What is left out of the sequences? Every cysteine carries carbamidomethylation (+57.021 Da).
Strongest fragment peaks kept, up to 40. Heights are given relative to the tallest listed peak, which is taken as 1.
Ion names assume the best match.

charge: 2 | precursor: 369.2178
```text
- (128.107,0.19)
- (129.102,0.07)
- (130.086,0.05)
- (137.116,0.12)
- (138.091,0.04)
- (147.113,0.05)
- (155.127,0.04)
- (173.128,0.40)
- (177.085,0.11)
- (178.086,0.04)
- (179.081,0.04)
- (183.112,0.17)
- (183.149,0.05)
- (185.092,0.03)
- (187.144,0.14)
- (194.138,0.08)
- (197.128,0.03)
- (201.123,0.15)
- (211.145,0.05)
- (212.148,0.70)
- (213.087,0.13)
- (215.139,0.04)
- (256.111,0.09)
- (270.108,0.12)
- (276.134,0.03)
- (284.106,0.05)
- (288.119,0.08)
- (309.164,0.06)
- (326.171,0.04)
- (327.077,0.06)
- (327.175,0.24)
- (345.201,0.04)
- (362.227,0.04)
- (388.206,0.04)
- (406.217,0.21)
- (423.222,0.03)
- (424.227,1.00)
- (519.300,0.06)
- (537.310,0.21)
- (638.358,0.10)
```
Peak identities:
ion	m/z
y1	155.13
y2	212.15
y3	327.18
y4	424.23
y5	537.31
y6	638.36
b2	201.12
y1-H2O	137.12
y2-H2O	194.14
y3-H2O	309.16
y4-H2O	406.22
y5-H2O	519.30
b2-H2O	183.11
a2	173.13
int(LP-CO)	183.15
int(PD-CO)	185.09
int(TL-CO)	187.14
int(TL-H2O)	197.13
int(LP)	211.15
int(PD)	213.09
int(TL)	215.14
int(PDG)	270.11
int(LPD)	326.17
Plausible peptides:
1. VTLPDGK[Label:13C(6)15N(2)], probability 99%
PTMs: a heavy SILAC label on K7
Calculated monoisotopic mass: 736.4211 Da
Precursor mass error: -0.0 ppm
Matched intensity: 80%
Bonds covered: 6 of 6
Protein match: Threonine--tRNA ligase 1, cytoplasmic (TARS1, P26639)
Residues: 85-91
Precursor neutral mass: 736.421 Da

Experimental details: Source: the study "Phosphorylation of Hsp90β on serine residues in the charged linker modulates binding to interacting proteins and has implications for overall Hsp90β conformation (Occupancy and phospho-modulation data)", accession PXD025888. Sample organism: Homo sapiens. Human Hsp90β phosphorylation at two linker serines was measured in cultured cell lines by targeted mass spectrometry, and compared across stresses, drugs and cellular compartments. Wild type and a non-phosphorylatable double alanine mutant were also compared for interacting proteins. For these measurements the instrument was Orbitrap Fusion.